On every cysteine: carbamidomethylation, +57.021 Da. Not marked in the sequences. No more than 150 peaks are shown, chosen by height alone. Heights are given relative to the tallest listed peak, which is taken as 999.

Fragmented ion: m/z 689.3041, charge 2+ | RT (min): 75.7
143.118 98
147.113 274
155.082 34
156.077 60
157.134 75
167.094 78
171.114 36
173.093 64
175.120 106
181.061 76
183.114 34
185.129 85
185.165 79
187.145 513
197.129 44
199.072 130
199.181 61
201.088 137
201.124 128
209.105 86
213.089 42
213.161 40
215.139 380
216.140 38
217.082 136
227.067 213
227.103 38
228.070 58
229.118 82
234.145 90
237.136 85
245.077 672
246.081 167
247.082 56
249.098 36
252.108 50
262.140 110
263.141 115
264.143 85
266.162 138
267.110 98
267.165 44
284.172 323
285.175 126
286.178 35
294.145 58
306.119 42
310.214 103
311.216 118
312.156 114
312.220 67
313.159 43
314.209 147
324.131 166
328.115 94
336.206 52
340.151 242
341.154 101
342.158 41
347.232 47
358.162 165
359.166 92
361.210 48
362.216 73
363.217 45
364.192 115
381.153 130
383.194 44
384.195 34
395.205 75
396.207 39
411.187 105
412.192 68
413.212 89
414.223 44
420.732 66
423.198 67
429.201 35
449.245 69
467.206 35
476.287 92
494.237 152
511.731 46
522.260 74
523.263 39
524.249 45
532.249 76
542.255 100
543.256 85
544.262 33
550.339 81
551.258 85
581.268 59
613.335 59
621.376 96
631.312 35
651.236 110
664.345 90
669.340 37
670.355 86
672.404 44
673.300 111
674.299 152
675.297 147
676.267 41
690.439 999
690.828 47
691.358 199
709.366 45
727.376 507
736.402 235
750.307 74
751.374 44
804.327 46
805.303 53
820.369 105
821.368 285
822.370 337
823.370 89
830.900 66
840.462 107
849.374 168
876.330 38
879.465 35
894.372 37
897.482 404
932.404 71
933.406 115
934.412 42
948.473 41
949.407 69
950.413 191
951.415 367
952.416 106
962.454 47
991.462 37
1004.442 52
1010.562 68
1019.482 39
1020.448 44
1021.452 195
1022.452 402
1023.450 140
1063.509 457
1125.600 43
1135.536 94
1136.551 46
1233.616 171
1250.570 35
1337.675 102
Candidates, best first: {"EDLAEFMEEHK": "99%"}
Modifications: none | Elemental formula: C59H88N14O22S | Theoretical neutral mass: 1376.5918 Da | Mass error: +1.3 ppm | Intensity explained: 21% | Cleavages seen: 9 of 10 | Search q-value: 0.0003 | Observed mass: 1376.594 Da
Annotation:
b2 245.077
y2 284.172
y1 147.113
b3-H2O 340.151
b2-H2O 227.067
b2 isotope 246.081
b3 358.162
y2-H2O 266.162
a2 217.082
y2 isotope 285.175
y5 673.300
b4-H2O 411.187
y6 820.369
b3-H2O isotope 341.154
y4 542.255
y3 413.212
y3-H2O 395.205
y7 949.407
b2-H2O isotope 228.070
b2 2nd isotope 247.082
y4-H2O 524.249
y2-H2O isotope 267.165
y8 1020.448
b3-H2O 2nd isotope 342.158
y3-H2O isotope 396.207
y2 2nd isotope 286.178
b4 429.201

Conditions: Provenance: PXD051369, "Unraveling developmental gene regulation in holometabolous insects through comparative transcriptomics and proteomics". The sample material stems from Bombyx mori. Recorded for this sample: material: whole animal; time: pupa, day 3 post-pupation; stage: pupa. For digestion, trypsin was used. Instrument and fragmentation method: Orbitrap Exploris 480, HCD.